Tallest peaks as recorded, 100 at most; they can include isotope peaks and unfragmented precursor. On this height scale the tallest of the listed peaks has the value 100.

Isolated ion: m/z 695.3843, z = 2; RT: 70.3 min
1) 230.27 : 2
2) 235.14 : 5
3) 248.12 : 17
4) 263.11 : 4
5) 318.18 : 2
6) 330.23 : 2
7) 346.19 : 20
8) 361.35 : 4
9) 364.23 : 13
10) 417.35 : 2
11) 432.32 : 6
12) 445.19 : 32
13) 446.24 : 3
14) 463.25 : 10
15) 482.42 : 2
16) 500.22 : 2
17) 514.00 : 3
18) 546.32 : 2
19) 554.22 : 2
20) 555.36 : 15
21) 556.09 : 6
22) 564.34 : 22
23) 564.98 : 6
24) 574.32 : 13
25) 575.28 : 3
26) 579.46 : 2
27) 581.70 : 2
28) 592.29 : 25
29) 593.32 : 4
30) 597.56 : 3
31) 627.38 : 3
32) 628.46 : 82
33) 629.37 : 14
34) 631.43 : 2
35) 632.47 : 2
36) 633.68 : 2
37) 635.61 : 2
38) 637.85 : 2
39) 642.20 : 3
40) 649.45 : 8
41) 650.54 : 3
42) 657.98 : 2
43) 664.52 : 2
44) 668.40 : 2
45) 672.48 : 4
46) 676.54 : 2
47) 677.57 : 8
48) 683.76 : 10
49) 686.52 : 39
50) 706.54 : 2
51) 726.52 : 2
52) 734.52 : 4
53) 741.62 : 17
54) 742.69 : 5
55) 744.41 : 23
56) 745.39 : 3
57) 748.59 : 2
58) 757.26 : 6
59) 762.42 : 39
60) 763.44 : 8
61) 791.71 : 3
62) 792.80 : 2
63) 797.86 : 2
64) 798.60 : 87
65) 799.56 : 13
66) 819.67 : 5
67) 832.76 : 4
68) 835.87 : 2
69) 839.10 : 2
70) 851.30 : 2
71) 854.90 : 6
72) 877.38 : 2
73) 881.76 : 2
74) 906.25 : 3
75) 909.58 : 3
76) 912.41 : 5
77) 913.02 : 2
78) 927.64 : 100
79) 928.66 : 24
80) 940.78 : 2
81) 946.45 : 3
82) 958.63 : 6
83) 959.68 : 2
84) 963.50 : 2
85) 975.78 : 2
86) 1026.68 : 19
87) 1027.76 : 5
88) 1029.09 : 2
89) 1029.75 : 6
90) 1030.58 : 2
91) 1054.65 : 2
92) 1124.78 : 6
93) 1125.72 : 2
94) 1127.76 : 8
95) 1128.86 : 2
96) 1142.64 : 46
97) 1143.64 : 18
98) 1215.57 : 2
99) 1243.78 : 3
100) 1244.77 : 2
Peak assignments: 248.12 -> y2, 361.35 -> y3, 432.32 -> y4, 628.46 -> y6, 741.62 -> y7, 798.60 -> y8, 927.64 -> y9, 1026.68 -> y10, 514.00 -> y10++, 1127.76 -> y11, 263.11 -> b2, 364.23 -> b3, 463.25 -> b4, 592.29 -> b5, 649.45 -> b6, 762.42 -> b7, 958.63 -> b9, 1142.64 -> b11, 1243.78 -> b12, 909.58 -> y9-H2O, 555.36 -> y11-H2O++, 346.19 -> b3-H2O, 445.19 -> b4-H2O, 574.32 -> b5-H2O, 744.41 -> b7-H2O, 235.14 -> a2, 564.34 -> a5, 686.52 -> precursor-H2O++, 593.32 -> b5 M+1, 629.37 -> y6 M+1, 650.54 -> b6 M+1, 742.69 -> y7 M+1, 745.39 -> b7-H2O M+1, 763.44 -> b7 M+1, 799.56 -> y8 M+1, 928.66 -> y9 M+1, 959.68 -> b9 M+1, 1027.76 -> y10 M+1, 1128.86 -> y11 M+1, 1143.64 -> b11 M+1, 1244.77 -> b12 M+1
Rank 1: DFTVEGLPVAITK
Posterior probability: 0.99
Formula: C64H104N14O20 | Theoretical neutral mass: 1388.7551 Da | Matched intensity: 82% | Backbone bonds with an ion: 10 of 12 | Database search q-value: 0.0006 | Order not fixed by the main ion series: D1-F2, P8-V9

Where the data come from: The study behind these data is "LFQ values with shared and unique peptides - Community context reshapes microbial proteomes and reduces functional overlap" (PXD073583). Conditions of this sample: medium: YCFA medium. Peptides were produced with trypsin as the protease. Dissociation method: CID. The fragment scans are low resolution (about ±0.5 m/z).